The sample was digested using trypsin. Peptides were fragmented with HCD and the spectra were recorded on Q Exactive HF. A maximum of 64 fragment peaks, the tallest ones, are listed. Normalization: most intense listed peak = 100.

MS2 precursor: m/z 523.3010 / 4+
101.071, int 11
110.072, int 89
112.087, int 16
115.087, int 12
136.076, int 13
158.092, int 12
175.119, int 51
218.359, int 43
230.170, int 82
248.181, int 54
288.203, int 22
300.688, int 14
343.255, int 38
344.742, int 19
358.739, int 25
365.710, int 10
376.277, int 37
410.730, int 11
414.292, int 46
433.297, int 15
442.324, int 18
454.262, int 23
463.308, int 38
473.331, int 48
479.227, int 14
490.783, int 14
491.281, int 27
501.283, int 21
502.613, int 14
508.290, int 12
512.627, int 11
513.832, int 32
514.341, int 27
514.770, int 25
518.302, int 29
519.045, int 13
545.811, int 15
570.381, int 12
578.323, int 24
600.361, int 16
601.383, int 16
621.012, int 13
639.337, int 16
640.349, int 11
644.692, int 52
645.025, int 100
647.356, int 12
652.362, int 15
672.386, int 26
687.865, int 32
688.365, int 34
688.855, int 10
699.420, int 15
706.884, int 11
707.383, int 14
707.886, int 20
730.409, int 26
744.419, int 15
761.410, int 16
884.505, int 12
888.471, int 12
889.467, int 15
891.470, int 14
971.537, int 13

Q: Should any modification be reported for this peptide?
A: Yes, a TMT 6/10/11-plex tag on the N-terminus, a TMT 6/10/11-plex tag on K2, carbamidomethylation on C10 and a TMT 6/10/11-plex tag on K12.

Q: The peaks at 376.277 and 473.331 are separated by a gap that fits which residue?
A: The gap comes to 97.054. The residue that fits is proline (P), residue mass 97.053.

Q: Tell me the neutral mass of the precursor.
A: M = (m/z − 1.00728) × 4 = 2089.175 Da.

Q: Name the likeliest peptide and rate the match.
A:
  [TMT6plex]-EK[TMT6plex]PYNGGRPC[Carbamidomethyl]PK[TMT6plex] - confident

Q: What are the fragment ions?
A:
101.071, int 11 unknown
110.072, int 89 unknown
112.087, int 16 immonium R-NH3
115.087, int 12 unknown
136.076, int 13 immonium Y
158.092, int 12 unknown
175.119, int 51 unknown
218.359, int 43 unknown
230.170, int 82 intact tag
248.181, int 54 unknown
288.203, int 22 unknown
300.688, int 14 unknown
343.255, int 38 unknown
344.742, int 19 unknown
358.739, int 25 b2++
365.710, int 10 y4++
376.277, int 37 y1
410.730, int 11 unknown
414.292, int 46 unknown
433.297, int 15 unknown
442.324, int 18 unknown
454.262, int 23 b8+++
463.308, int 38 unknown
473.331, int 48 y2
479.227, int 14 unknown
490.783, int 14 unknown
491.281, int 27 unknown
501.283, int 21 unknown
502.613, int 14 unknown
508.290, int 12 unknown
512.627, int 11 unknown
513.832, int 32 unknown
514.341, int 27 unknown
514.770, int 25 unknown
518.302, int 29 unknown
519.045, int 13 precursor-NH3++++
545.811, int 15 b5++
570.381, int 12 unknown
578.323, int 24 unknown
600.361, int 16 unknown
601.383, int 16 unknown
621.012, int 13 unknown
639.337, int 16 y9++
640.349, int 11 unknown
644.692, int 52 unknown
645.025, int 100 unknown
647.356, int 12 unknown
652.362, int 15 unknown
672.386, int 26 b8-NH3++
687.865, int 32 y10++
688.365, int 34 y10++ M+1
688.855, int 10 unknown
699.420, int 15 unknown
706.884, int 11 unknown
707.383, int 14 unknown
707.886, int 20 unknown
730.409, int 26 y4
744.419, int 15 unknown
761.410, int 16 unknown
884.505, int 12 unknown
888.471, int 12 unknown
889.467, int 15 unknown
891.470, int 14 unknown
971.537, int 13 unknown

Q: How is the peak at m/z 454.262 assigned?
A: m/z 454.262, ion b8+++, the first 8 residues (EKPYNGGR), charge 3+.

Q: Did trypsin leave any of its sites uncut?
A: Zero.

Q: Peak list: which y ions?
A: y1, y2, y4, y9 and y10.